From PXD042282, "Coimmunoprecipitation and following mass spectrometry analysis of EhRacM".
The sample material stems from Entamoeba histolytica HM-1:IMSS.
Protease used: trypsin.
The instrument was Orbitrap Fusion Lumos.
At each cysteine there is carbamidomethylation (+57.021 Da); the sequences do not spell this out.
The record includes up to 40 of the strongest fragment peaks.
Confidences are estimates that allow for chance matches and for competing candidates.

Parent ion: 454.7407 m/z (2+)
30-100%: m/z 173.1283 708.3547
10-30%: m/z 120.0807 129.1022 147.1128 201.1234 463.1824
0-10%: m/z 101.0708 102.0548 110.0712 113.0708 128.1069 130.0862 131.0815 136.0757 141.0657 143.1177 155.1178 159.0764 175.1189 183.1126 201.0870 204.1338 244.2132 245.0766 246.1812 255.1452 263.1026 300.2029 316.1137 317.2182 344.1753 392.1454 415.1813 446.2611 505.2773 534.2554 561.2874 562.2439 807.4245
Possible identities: {"TVFDEAVK": "99%"}
Modified residues: none
Elemental formula: C41H65N9O14
Calculated mass: 907.4651 Da
Explained intensity: 83%
Bonds covered: 7 of 7
Neutral mass: 907.467 Da
Order not fixed by the main ion series: none
Fragment annotation: 102.0548 imm E, 120.0807 imm F, 129.1022 y1-H2O, 130.0862 y1-NH3, 147.1128 y1, 173.1283 a2, 183.1126 b2-H2O, 201.0870 int EA, 201.1234 b2, 245.0766 int DE, 246.1812 y2, 263.1026 int FD, 316.1137 int DEA, 317.2182 y3, 392.1454 int FDE, 415.1813 int DEAV, 446.2611 y4, 463.1824 int FDEA, 561.2874 y5, 708.3547 y6, 807.4245 y7